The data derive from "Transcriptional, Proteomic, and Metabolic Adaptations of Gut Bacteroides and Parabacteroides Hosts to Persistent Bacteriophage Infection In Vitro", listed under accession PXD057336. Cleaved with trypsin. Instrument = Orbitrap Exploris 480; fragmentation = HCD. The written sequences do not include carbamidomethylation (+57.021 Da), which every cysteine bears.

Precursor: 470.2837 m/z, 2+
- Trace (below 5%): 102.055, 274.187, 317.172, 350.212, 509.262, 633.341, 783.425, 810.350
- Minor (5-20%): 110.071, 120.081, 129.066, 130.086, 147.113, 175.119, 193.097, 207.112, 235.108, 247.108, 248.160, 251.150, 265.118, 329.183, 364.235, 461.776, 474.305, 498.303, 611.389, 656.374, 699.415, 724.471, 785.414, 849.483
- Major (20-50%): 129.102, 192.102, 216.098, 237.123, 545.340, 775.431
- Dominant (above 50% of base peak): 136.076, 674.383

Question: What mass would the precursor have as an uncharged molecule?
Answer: From (m/z − 1.00728) × 2 we get 938.553 Da.

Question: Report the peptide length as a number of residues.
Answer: Its length is 8 residues.

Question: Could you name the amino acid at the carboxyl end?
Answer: K, that is, lysine.

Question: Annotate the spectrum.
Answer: [(147.113, "y1 +K"), (248.160, "y2 +T"), (498.303, "y4 +HL"), (611.389, "y5 +I"), (724.471, "y6 +L"), (216.098, "b2 +TN"), (329.183, "b3 +L"), (129.102, "y1-H2O"), (130.086, "y1-NH3"), (364.235, "internal-LIH"), (110.071, "imm(H)")]

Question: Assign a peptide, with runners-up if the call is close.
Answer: TNLIHLTK (high)
Another precursor seems to contribute: YTEASLVR, charge 2, m/z 469.75; its peaks: y1 175.119, b2 265.118, y2 274.187, y4 474.305, y5 545.340, y6 674.383, y7 775.431